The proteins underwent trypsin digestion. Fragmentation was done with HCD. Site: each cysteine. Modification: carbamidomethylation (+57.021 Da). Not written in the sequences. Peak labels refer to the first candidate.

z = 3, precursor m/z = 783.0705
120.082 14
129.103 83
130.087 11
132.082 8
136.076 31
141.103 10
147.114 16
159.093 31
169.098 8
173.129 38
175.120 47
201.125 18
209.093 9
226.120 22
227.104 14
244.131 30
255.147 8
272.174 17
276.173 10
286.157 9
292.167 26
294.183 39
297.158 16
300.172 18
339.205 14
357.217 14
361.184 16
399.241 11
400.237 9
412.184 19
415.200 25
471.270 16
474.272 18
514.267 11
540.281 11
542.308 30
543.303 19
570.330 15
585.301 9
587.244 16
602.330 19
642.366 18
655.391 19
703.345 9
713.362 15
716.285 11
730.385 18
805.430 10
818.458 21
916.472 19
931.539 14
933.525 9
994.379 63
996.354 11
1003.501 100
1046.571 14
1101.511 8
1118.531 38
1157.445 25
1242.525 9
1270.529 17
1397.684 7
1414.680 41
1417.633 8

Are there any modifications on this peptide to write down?
Yes. Mods: deamidation on N11.

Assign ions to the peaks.
1003.501 = y8+, 175.120 = y1+, 1414.680 = y12+, 1118.531 = y9+, 159.093 = Imm-W, 136.076 = Imm-Y, 244.131 = b2+, 542.308 = b9-H2O++, 292.167 = int(YK), 415.200 = int(DLW), 226.120 = b2-H2O+, 412.184 = int(PAQN[+0.9840]), 916.472 = y7+, 602.330 = y5+, 300.172 = int(LW), 730.385 = y6+, 474.272 = y4+, 642.366 = b5+, 361.184 = y3+, 297.158 = int(PAQ), 713.362 = y6-NH3+, 339.205 = b3-H2O+, 357.217 = b3+, 227.104 = b2-NH3+, 514.267 = int(DLWV), 399.241 = int(LWV), 141.103 = int(PA-CO), 805.430 = b6+, 585.301 = y5-NH3+, 286.157 = int(WV), 933.525 = b7+, 169.098 = int(PA), 1101.511 = y9-NH3+

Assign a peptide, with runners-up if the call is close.
KDLWVYKPAQN[+0.9840]SWQQLADR (very strong, 99%)

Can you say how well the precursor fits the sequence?
The calculated m/z comes out at 783.0658, for an error of +6.0 ppm.

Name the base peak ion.
Assignment for m/z 1003.501: y8+, i.e. the last 8 residues (SWQQLADR), charge 1+.

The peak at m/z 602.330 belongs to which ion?
The peak at m/z 602.330 is the ion y5+, which here means the last 5 residues (QLADR), charge 1+.

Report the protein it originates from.
Kelch repeat and BTB domain-containing protein 7 (KBTBD7, Q8WVZ9), residues 403 to 421.